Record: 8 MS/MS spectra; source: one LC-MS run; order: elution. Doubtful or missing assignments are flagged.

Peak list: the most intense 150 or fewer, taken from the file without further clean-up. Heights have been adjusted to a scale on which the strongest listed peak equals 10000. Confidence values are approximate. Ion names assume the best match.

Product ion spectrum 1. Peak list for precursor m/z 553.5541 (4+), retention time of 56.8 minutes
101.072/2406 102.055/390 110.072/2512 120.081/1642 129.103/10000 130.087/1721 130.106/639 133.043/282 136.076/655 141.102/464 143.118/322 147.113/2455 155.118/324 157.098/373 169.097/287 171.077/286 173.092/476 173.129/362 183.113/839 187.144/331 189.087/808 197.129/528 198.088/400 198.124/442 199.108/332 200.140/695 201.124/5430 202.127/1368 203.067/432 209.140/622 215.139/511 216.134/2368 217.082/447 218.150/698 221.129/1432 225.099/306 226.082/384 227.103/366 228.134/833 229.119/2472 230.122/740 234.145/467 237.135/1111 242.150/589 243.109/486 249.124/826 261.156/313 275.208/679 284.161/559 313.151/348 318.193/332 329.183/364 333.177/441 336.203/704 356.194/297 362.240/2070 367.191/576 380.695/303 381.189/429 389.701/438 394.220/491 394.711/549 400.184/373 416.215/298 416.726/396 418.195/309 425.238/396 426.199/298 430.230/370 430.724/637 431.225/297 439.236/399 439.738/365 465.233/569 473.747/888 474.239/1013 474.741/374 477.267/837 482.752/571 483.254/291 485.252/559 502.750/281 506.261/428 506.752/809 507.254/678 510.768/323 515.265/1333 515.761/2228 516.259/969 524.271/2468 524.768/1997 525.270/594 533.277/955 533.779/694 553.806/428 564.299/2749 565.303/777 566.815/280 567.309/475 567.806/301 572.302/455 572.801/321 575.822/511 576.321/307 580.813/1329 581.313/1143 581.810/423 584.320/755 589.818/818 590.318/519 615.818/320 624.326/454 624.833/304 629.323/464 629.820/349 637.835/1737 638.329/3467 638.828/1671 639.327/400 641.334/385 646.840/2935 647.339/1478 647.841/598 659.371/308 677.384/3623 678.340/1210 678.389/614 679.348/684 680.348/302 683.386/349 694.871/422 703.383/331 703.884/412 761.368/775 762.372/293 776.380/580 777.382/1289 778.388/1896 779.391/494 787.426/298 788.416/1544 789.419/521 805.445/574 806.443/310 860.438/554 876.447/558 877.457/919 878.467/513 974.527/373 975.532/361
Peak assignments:
y1 +K 147.11
y2 +K 275.21
y3 +S 362.24
y4 +D 477.27
y5 +S 564.30
y6 +L 677.38
y7 +Q 805.45
b2 +QN 243.11
b3 +L 356.19
b5 +ER 641.33
b6++ +H 389.70
b7 +V 877.46
b7++ 439.24
b8++ +S 482.75
b9++ +T 533.28
b10++ +L 589.82
b11++ +N 646.84
b12++ +I 703.38
y1-H2O 129.10
y1-NH3 130.09
y6-H2O 659.37
y7-H2O 787.43
y7-NH3 788.42
y7-H2O++ 394.22
y7-NH3++ 394.71
b2-H2O 225.10
b2-NH3 226.08
b6-NH3 761.37
b6-H2O++ 380.70
b6-NH3++ 381.19
b7-NH3 860.44
b7-H2O++ 430.23
b7-NH3++ 430.72
b8-H2O++ 473.75
b8-NH3++ 474.24
b9-H2O++ 524.27
b10-H2O++ 580.81
b11-H2O++ 637.84
b11-NH3++ 638.33
b12-NH3++ 694.87
a1 101.07
int(ST-H2O) 171.08
int(LS-CO) 173.13
int(LS-H2O) 183.11
int(TL-CO) 187.14
int(ST) 189.09
int(TL-H2O) 197.13
int(SK-H2O) 198.12
int(NL-CO) 200.14
int(LS) 201.12
int(SD) 203.07
int(HV-CO) 209.14
int(TL) 215.14
int(SK) 216.13
int(NL) 228.13
int(HV) 237.14
int(IQ) 242.15
int(TLN) 329.18
int(STLN) 416.22
int(SDSK) 418.20
imm. E 102.06
imm. H 110.07
y1-H2O isotope 130.11
int(LS) isotope 202.13
b7-NH3++ isotope 431.23
b7++ isotope 439.74
b8-NH3++ isotope 474.74
b8++ isotope 483.25
b9-H2O++ isotope 524.77
b9-H2O++ 2nd isotope 525.27
b9++ isotope 533.78
y5 isotope 565.30
b10-H2O++ isotope 581.31
b10-H2O++ 2nd isotope 581.81
b10++ isotope 590.32
b11-NH3++ isotope 638.83
b11-NH3++ 2nd isotope 639.33
b11++ isotope 647.34
b11++ 2nd isotope 647.84
y6 isotope 678.39
b12++ isotope 703.88
b6-NH3 isotope 762.37
y7-NH3 isotope 789.42
y7 isotope 806.44
b7 isotope 878.47
Best candidate: QNLERHVSTLNIQLSDSKK as its M+1 isotope
Confidence in the match: 99%

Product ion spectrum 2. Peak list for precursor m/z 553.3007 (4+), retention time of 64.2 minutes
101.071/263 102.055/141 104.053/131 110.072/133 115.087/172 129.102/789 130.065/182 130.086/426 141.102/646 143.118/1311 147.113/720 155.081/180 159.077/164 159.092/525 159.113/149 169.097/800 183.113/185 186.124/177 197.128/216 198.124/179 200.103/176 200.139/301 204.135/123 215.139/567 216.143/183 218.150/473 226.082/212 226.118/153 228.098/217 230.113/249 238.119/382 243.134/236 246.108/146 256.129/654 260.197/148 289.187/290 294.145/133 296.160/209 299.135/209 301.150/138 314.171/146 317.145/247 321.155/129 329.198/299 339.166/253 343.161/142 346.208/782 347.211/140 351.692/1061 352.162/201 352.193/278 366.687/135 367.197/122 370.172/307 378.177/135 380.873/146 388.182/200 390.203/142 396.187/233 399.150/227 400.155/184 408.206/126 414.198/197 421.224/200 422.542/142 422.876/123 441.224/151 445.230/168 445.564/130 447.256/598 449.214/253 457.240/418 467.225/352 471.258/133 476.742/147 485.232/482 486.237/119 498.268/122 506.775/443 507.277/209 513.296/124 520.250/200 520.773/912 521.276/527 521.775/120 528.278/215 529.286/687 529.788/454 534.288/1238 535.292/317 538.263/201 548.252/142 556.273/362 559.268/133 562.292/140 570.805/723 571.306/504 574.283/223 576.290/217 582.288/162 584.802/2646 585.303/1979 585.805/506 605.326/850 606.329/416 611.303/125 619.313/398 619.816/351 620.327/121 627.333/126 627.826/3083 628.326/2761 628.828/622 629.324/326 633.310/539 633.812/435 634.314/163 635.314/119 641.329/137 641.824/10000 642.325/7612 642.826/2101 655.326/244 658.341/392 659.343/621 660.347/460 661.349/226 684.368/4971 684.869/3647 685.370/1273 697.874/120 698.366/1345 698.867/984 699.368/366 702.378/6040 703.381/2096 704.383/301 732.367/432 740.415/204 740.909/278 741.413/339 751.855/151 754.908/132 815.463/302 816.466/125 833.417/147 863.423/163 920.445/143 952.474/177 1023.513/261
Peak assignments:
y1 +K 147.11
y2 +A 218.15
y3 +A 289.19
y4 +G 346.21
y5 +T 447.26
y6 +S 534.29
y7 +A 605.33
y8 +P 702.38
y8++ 351.69
y9 +I 815.46
b3 +(+57.02)-LWR 513.30
b6++ +DGR 421.22
b9++ +GAA 520.77
b10++ +Q 584.80
b10+++ 390.20
b11++ +N 641.82
b12++ +I 698.37
b13++ +I 754.91
y1-H2O 129.10
y1-NH3 130.09
y2-H2O 200.14
y8-H2O 684.37
b7-NH3++ 441.22
b8-NH3 952.47
b8-NH3++ 476.74
b9-NH3 1023.51
b10-NH3++ 576.29
b11-NH3++ 633.31
a1 143.12
a2 329.20
int(PA-CO) 141.10
int(AS) 159.08
int(PA) 169.10
int(AQ) 200.10
int(STG-H2O) 228.10
int(TGA) 230.11
int(PAS-H2O) 238.12
int(STG) 246.11
int(PAS) 256.13
int(TGAA) 301.15
int(ASTG) 317.15
int(PASTG) 414.20
int(PASTGA) 485.23
imm. Q 101.07
imm. W 159.09
y4 isotope 347.21
y8++ isotope 352.19
int(PASTGA) isotope 486.24
b9++ isotope 521.28
b9++ 2nd isotope 521.78
y6 isotope 535.29
b10++ isotope 585.30
b10++ 2nd isotope 585.81
y7 isotope 606.33
b11-NH3++ isotope 633.81
b11-NH3++ 2nd isotope 634.31
b11++ isotope 642.33
b11++ 2nd isotope 642.83
y8-H2O isotope 685.37
b12++ isotope 698.87
b12++ 2nd isotope 699.37
y8 isotope 703.38
y8 2nd isotope 704.38
y9 isotope 816.47
Best candidate: (+57.02)-LWRDGRGAAQNIIPASTGAAK
Confidence in the match: 70%

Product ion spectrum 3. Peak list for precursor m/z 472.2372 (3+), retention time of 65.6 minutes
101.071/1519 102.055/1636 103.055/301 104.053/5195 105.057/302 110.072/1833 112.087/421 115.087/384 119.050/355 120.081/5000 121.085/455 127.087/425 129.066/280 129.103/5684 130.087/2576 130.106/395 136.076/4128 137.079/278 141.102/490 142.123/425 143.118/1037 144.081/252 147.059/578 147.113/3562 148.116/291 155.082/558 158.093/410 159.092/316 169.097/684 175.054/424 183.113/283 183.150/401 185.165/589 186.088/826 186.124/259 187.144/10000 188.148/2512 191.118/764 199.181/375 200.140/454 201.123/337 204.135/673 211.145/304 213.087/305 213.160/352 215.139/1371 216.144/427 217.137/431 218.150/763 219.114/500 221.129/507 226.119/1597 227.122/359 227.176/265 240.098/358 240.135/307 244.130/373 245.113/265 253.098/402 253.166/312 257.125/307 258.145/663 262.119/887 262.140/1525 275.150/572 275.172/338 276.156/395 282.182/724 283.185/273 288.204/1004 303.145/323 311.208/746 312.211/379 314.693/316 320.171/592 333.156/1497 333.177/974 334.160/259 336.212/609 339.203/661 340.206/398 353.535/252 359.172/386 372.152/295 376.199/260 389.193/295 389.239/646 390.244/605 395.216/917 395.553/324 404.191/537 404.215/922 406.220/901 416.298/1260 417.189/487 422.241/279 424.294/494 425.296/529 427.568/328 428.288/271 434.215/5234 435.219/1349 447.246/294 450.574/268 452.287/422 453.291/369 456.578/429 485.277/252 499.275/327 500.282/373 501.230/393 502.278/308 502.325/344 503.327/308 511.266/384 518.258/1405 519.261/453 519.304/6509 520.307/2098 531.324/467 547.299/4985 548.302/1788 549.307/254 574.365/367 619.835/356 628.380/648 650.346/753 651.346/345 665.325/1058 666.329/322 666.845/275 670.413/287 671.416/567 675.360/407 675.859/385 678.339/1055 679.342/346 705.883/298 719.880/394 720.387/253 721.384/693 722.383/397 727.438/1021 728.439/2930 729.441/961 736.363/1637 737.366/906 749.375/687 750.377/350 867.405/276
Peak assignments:
y1 +K 147.11
y2 +D 262.14
y3 +A 333.18
y4 +A 404.22
y5 +N 518.26
y6 +F 665.33
y7 +A 736.36
y8 +M 867.41
b2 +RY 320.17
b3 +N 434.22
b4 +I 547.30
b5 +M 678.34
b6 +A 749.38
y1-H2O 129.10
y1-NH3 130.09
y2-H2O 244.13
y2-NH3 245.11
y5-NH3 501.23
b2-NH3 303.15
b3-NH3 417.19
a3 406.22
a4 519.30
a5 650.35
a6 721.38
int(NAA) 257.13
int(AFN) 333.16
int(NIM) 359.17
int(NAAD) 372.15
int(AFNA) 404.19
imm. M 104.05
imm. R-NH3 112.09
imm. F 120.08
imm. Y 136.08
imm. M isotope 105.06
imm. F isotope 121.09
y1-H2O isotope 130.11
imm. Y isotope 137.08
y1 isotope 148.12
int(AFN) isotope 334.16
b3 isotope 435.22
y5 isotope 519.26
a4 isotope 520.31
b4 isotope 548.30
b4 2nd isotope 549.31
a5 isotope 651.35
y6 isotope 666.33
b5 isotope 679.34
a6 isotope 722.38
y7 isotope 737.37
b6 isotope 750.38
Best candidate: RYNIMAFNAADK as its M+1 isotope
Confidence in the match: 99%

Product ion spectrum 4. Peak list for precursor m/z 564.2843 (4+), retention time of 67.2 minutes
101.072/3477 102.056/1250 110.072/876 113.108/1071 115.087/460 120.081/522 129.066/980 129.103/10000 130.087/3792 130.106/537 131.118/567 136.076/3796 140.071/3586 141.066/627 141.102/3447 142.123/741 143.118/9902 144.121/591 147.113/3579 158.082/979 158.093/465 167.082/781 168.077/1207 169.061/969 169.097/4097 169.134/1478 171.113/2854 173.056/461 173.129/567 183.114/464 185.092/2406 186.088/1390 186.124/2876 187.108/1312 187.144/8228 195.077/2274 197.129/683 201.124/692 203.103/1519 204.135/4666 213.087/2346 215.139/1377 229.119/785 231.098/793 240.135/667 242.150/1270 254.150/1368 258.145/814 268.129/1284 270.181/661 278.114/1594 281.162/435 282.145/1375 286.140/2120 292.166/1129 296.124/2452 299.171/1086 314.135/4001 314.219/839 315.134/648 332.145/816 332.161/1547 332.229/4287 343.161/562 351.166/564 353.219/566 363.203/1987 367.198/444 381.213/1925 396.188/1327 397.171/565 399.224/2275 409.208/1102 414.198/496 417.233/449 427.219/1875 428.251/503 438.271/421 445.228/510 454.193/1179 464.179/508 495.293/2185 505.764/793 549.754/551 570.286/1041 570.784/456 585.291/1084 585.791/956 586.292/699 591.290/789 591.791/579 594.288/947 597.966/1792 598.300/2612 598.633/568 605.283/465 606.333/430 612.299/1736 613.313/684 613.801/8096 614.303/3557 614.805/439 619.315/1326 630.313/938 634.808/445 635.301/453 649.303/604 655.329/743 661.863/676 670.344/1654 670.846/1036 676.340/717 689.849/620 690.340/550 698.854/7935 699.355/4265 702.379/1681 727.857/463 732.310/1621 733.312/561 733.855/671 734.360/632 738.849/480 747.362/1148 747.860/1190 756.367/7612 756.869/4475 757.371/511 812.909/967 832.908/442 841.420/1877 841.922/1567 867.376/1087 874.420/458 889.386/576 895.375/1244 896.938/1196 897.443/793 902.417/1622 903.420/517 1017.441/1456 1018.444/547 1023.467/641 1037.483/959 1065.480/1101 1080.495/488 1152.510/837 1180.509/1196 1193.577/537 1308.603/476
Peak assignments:
y1 +K 147.11
y2 +K(+57.02) 332.23
y3 +Y 495.29
y7++ 505.76
y8++ +E 570.29
y9++ +S 613.80
y10++ +L 670.34
y11++ +G 698.85
y12++ +D 756.37
y13++ +L 812.91
y14++ +G 841.42
b2 +ET 231.10
b3 +T 332.15
b4 +I 445.23
b6 +QG 630.31
y1-H2O 129.10
y1-NH3 130.09
y2-H2O 314.22
y9-NH3++ 605.28
y11-H2O++ 689.85
y11-NH3++ 690.34
y12-H2O++ 747.36
y12-NH3++ 747.86
y14-NH3++ 832.91
y15-NH3++ 896.94
b2-H2O 213.09
b3-H2O 314.14
b4-H2O 427.22
b6-H2O 612.30
a1 102.06
a2 203.10
a4 417.23
int(GLS-H2O) 240.14
int(GLS) 258.15
int(GLD) 286.14
int(IQG) 299.17
int(GLDG) 343.16
int(LDGL) 399.22
int(QGLD) 414.20
imm. Q 101.07
imm. Y 136.08
y1-H2O isotope 130.11
y8++ isotope 570.78
y9++ isotope 614.30
y9++ 2nd isotope 614.81
y10++ isotope 670.85
y11++ isotope 699.36
y12++ isotope 756.87
y12++ 2nd isotope 757.37
y14++ isotope 841.92
y15-NH3++ isotope 897.44
Best candidate: ETTIQGLDGLSERC(+57.02)AQYK(+57.02)K
Confidence in the match: 65%
Not ruled out: ETTIQGLDGLSERC(+57.02)AQYKK(+57.02), probability 10%

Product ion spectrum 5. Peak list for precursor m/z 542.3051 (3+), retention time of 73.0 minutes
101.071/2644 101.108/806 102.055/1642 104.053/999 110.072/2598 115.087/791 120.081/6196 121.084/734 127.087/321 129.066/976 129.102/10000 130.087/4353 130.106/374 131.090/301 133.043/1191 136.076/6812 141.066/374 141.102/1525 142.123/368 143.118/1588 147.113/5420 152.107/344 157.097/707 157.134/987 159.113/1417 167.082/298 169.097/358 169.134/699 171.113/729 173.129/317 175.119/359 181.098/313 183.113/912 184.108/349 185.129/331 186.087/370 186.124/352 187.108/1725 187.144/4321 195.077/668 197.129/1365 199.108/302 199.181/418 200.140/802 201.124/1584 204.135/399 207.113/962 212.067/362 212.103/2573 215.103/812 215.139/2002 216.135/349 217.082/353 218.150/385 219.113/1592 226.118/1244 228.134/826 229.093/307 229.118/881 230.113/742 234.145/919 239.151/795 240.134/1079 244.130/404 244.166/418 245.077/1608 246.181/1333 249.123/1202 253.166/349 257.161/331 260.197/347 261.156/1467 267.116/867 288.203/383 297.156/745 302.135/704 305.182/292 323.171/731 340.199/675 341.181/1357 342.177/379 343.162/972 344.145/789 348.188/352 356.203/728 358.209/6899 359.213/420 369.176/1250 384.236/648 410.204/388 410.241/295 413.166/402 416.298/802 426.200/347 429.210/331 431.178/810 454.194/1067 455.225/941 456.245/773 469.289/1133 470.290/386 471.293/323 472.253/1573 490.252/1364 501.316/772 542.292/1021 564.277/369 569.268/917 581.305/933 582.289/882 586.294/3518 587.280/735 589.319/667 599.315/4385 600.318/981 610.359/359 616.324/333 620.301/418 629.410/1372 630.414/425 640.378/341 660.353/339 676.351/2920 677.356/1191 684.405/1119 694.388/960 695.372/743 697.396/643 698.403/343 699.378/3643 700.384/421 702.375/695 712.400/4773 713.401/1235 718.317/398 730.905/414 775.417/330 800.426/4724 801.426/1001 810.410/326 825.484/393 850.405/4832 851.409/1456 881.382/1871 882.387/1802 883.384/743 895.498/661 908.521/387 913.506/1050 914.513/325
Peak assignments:
y1 +K 147.11
y2 +N 261.16
y3 +P 358.21
y4 +N 472.25
y5 +N 586.29
y6 +L 699.38
y7 +T 800.43
y8 +L 913.51
b2 +KQ 257.16
b4 +N(+0.98)G 429.21
b6 +IG 599.32
b7 +I 712.40
b8 +L 825.48
y1-H2O 129.10
y1-NH3 130.09
y2-NH3 244.13
y3-H2O 340.20
y3-NH3 341.18
y4-NH3 455.23
y5-NH3 569.27
y8-H2O 895.50
b2-H2O 239.15
b2-NH3 240.13
b2-H2O++ 120.08
b6-H2O 581.31
b6-NH3 582.29
b7-H2O 694.39
b7-NH3 695.37
b7-NH3++ 348.19
b9-H2O 908.52
a1 101.11
a7 684.41
int(GIG) 228.13
int(LNN) 342.18
int(N(+0.98)GIG) 343.16
imm. Q 101.07
y1-H2O isotope 130.11
y1-NH3 isotope 131.09
y3 isotope 359.21
b6 isotope 600.32
y6 isotope 700.38
b7 isotope 713.40
y7 isotope 801.43
y8 isotope 914.51
Best candidate: KQN(+0.98)GIGILTLNNPNK
Confidence in the match: 95%

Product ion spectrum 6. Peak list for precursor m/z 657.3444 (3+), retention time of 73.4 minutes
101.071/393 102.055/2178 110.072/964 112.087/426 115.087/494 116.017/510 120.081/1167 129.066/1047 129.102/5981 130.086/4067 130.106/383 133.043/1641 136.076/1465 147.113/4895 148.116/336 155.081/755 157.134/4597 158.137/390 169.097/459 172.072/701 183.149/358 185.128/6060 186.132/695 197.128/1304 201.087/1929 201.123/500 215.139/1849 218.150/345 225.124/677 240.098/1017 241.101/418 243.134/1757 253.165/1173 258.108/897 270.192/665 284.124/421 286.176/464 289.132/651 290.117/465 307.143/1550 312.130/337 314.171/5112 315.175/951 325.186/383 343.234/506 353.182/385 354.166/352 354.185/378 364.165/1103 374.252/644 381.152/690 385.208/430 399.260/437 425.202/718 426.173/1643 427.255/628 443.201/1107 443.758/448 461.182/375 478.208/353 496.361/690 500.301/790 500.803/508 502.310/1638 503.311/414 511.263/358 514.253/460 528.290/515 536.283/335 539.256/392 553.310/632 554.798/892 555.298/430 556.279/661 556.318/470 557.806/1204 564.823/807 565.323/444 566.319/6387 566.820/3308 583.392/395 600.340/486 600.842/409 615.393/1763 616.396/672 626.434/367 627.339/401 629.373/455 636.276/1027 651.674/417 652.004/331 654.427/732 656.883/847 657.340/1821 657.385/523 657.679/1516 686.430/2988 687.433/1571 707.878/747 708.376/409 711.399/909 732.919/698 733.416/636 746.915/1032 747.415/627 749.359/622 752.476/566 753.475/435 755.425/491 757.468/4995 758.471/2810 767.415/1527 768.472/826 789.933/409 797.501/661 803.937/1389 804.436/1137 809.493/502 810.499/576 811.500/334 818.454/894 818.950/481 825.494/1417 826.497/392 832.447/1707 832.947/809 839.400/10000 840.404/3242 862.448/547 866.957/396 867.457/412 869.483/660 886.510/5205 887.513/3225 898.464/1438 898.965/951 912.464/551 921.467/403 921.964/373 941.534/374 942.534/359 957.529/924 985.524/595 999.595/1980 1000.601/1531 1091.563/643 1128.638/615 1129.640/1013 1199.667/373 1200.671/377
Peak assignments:
y1 +K 147.11
y2 +C(+57.02) 307.14
y3 +G 364.17
y4 +N 478.21
y6 +SA 636.28
y7 +I 749.36
y8 +I 862.45
y10++ +LR 566.32
y13++ +PAD 707.88
b2 +(+57.02)-GG 172.07
b4 +DR 443.20
b5 +I 556.28
b8 +PAD 839.40
b10++ +LR 554.80
b13++ +IIS 711.40
b14++ +A 746.92
b15++ +N 803.94
b16++ +G 832.45
b17++ +C(+57.02) 912.46
y1-H2O 129.10
y1-NH3 130.09
y2-H2O 289.13
y2-NH3 290.12
y4-NH3 461.18
y10-NH3++ 557.81
b4-NH3 426.17
b5-NH3 539.26
b10-NH3 1091.56
a5 528.29
parent-NH3+++ 651.67
int(PAD) 284.12
int(LRII) 496.36
int(PADLR) 553.31
imm. R-NH3 112.09
imm. C(cam) 133.04
y1-H2O isotope 130.11
y1 isotope 148.12
b10++ isotope 555.30
y10++ isotope 566.82
parent-NH3+++ isotope 652.00
y13++ isotope 708.38
b14++ isotope 747.42
b15++ isotope 804.44
b16++ isotope 832.95
b8 isotope 840.40
Best candidate: (+57.02)-GGDRIPADLRIISANGC(+57.02)K
Confidence in the match: 70%

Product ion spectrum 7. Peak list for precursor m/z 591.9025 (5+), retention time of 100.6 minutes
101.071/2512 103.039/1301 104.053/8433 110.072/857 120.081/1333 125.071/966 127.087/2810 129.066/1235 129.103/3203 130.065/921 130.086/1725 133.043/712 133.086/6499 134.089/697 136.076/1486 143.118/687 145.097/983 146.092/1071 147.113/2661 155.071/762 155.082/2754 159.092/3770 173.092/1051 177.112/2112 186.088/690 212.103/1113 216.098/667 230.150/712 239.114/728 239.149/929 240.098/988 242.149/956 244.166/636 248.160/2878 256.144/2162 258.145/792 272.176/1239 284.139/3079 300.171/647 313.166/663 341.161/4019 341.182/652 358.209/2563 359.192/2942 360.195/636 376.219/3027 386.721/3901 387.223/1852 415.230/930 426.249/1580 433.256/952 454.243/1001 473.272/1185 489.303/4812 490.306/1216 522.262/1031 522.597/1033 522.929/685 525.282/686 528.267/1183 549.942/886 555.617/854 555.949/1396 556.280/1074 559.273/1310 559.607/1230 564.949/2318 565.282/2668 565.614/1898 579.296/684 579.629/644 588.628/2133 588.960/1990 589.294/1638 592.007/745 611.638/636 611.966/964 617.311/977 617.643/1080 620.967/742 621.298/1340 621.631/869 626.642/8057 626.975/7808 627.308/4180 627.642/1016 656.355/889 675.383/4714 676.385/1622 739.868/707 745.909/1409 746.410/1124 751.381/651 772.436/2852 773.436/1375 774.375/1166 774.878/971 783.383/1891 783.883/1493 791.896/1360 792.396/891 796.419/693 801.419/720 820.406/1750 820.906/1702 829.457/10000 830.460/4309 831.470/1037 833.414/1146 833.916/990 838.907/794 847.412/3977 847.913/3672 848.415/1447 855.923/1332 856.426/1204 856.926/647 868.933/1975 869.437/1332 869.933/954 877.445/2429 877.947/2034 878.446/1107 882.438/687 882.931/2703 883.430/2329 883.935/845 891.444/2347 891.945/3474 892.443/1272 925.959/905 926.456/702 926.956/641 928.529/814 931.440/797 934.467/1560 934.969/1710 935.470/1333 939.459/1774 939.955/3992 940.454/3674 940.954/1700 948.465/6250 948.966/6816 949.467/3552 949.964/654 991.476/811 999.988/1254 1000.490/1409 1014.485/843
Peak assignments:
y1 +K 147.11
y2 +T 248.16
y3 +Q 376.22
y4 +I 489.30
y5 +W 675.38
y6 +P 772.44
y6++ 386.72
y7 +G 829.46
y7++ 415.23
y8 +V 928.53
b13++ 791.90
b13+++ 528.27
b14++ +Q 855.92
b15++ +A 891.44
b16++ +N 948.47
y1-H2O 129.10
y1-NH3 130.09
y2-H2O 230.15
y3-H2O 358.21
y3-NH3 359.19
b2-H2O 239.11
b2-NH3 240.10
b12-NH3++ 739.87
b13-NH3++ 783.38
b14-NH3++ 847.41
b15-H2O++ 882.44
b15-NH3++ 882.93
b16-H2O++ 939.46
b16-NH3++ 939.96
a1 101.07
int(GP-CO) 127.09
int(GP) 155.08
int(AN) 186.09
int(QS) 216.10
int(IQ) 242.15
int(PW-CO) 256.14
int(WI-CO) 272.18
int(PW) 284.14
int(WI) 300.17
int(GPW) 341.16
int(GPWI) 454.24
int(PWIQ) 525.28
imm. M 104.05
imm. H 110.07
imm. F 120.08
imm. W 159.09
y3-NH3 isotope 360.20
y6++ isotope 387.22
y4 isotope 490.31
y5 isotope 676.39
y6 isotope 773.44
b13-NH3++ isotope 783.88
b13++ isotope 792.40
y7 isotope 830.46
y7 2nd isotope 831.47
b14-NH3++ isotope 847.91
b14-NH3++ 2nd isotope 848.42
b14++ isotope 856.43
b14++ 2nd isotope 856.93
b15-NH3++ isotope 883.43
b15-NH3++ 2nd isotope 883.94
b15++ isotope 891.95
b15++ 2nd isotope 892.44
b16-NH3++ isotope 940.45
b16-NH3++ 2nd isotope 940.95
b16++ isotope 948.97
b16++ 2nd isotope 949.47
b16++ 3rd isotope 949.96
Best candidate: QQSNEHLRRQFASQANMVGPWIQTK as its M+1 isotope
Confidence in the match: 99%

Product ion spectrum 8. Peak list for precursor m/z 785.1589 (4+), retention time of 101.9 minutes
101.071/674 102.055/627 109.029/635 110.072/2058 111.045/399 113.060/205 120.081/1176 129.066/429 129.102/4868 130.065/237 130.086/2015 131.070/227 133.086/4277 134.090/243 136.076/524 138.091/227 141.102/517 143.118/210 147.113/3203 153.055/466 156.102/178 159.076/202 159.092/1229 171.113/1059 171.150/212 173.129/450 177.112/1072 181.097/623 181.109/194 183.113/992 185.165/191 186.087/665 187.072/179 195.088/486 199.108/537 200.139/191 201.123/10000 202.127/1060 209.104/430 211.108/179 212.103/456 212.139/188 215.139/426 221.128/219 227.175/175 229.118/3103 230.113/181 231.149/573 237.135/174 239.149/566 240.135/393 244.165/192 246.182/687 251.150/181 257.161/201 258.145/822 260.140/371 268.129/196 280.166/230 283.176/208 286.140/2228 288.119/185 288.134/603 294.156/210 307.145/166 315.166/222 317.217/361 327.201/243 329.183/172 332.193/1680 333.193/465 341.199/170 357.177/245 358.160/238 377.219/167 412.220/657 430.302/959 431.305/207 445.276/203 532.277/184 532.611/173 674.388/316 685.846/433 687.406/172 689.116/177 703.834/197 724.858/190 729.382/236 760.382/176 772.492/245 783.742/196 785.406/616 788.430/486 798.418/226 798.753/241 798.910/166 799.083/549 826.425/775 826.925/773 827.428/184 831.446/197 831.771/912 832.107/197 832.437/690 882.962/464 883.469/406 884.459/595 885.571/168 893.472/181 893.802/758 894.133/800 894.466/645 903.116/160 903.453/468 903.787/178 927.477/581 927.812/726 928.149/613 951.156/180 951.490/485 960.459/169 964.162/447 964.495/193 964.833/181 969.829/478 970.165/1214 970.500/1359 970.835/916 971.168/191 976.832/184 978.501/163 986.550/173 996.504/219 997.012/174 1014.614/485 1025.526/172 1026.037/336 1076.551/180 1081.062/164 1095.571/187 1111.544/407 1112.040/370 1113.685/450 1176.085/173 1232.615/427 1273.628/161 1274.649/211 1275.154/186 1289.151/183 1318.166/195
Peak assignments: nothing assigned
Best candidate: unknown

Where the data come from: Material from Mus musculus was analysed. Recorded for this sample: fraction: SAX fraction pH 11. Peptides were produced with trypsin as the protease. Note that fragmentation was by HCD.